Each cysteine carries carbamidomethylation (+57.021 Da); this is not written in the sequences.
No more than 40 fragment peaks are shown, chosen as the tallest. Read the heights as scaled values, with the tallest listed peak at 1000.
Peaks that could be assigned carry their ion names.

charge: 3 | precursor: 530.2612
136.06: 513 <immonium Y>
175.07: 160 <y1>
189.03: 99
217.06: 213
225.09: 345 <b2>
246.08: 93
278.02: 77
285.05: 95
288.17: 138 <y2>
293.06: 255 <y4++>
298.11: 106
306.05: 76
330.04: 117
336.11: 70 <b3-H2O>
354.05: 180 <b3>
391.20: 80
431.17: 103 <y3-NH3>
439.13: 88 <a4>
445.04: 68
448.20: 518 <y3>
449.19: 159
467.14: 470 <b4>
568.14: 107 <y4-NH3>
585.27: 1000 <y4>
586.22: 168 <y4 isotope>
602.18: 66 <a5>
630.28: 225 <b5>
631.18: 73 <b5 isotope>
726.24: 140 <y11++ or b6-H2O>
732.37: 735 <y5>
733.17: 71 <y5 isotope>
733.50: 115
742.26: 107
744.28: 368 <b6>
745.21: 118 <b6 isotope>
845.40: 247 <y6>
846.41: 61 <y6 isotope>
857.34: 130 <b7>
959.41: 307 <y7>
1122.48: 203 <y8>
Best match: HSELYNLFHCLR (very strong)
Modifications: only the fixed ones
Matched intensity: 83%
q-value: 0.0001
Neutral mass: 1587.762 Da
Order not fixed by the main ion series: H1-S2

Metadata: Proteolysis was carried out with trypsin. Ion dissociation was performed by HCD. MS2 resolution: low (0.5 m/z tolerance).